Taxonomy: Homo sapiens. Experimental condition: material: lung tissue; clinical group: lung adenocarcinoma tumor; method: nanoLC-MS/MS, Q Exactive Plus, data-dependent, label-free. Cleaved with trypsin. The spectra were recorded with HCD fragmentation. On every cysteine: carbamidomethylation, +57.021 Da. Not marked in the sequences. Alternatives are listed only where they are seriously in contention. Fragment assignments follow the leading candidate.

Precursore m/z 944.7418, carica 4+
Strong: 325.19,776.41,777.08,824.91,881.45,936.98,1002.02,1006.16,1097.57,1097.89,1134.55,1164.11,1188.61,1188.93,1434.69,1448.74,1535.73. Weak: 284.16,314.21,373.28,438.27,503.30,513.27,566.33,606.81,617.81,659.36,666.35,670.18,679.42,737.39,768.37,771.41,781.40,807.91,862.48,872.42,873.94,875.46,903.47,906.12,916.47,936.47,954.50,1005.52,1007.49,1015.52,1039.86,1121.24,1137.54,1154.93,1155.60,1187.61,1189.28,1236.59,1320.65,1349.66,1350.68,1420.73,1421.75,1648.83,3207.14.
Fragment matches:
- b3, 314.21
- internal PNL, 325.19
- internal PNLI, 438.27
- y4, 503.30
- internal PNLIQ, 566.33
- y5, 666.35
- internal PNLIQL, 679.42
- y6, 737.39
- y13++, 768.37
- y20+++, 776.41
- y14++, 824.91
- y15++, 881.45
- y16-H2O++, 936.47
- y16-NH3++, 936.98
- y17++, 1002.02
- y9, 1134.55
- y20-NH3++, 1155.60
- y20++, 1164.11
- y11, 1320.65
- b13, 1349.66
- y12, 1434.69
- b14, 1448.74
- y13, 1535.73
- y14, 1648.83
Interpretation: VLTTAGSYVRDDAVPNLIQLITNSVEMHAYTVQR with an M+1 precursor
Confidence: 0.90
Formula: C165H268N46O53S; Theoretical neutral mass: 3773.9411 Da; Share of listed intensity explained: 55%; Protein match: AP-1 complex subunit gamma-1 (AP1G1, O43747); Residues: 425-458; Taxon: Homo sapiens; Residues the ladder does not order: V1-T3, T4-A13, P15-L17, I18-Q19, S24-V25, E26-H28, T31-R34